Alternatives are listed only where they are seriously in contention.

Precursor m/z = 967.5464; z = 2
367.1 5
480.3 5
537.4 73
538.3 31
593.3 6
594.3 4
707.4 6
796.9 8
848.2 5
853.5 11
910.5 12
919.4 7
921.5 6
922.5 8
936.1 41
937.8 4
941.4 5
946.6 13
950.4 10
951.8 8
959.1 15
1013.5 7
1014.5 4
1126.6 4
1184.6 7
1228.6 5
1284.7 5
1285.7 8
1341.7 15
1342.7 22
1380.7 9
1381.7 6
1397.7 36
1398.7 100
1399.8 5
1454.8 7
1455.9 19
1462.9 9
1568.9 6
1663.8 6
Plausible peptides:
1. [TMT6plex]-HLLGTFDLTGIPPAPR | 0.90
Modified residues: a TMT 6/10/11-plex tag on the N-terminus
Formula: C87[13C]4H145N22[15N]O23
Share of listed intensity explained: 38%
Bond coverage: 8 of 15
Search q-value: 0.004
Protein match: Endoplasmic reticulum chaperone BiP (Hspa5, P20029)
Protein's organism: Mus musculus
Observed mass: 1933.078 Da
Peptide ends: one end was not made by the enzyme
Labelled peaks: 367.1 -> b1 | 480.3 -> b2 | 537.4 -> y5 | 538.3 -> y5 M+1 | 593.3 -> b3 | 707.4 -> y7 | 796.9 -> b13++ | 921.5 -> y9 | 1013.5 -> b7 | 1014.5 -> b7 M+1 | 1126.6 -> b8 | 1341.7 -> y13 | 1397.7 -> b11 | 1454.8 -> y14

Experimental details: Derived from Mus musculus. A biotinylated, photoreactive chemoproteomics probe mimicking the osteogenic oxysterol 20(S)-hydroxycholesterol was used to map its protein interactors in membranes of living mouse fibroblasts. Probe pulldowns with competition by 20(S)-hydroxycholesterol and related sterols were quantified by TMT multiplexing or label-free analysis. Digest: trypsin. How were the ions fragmented? By CID. Expect fragment mass errors of up to 0.5 m/z.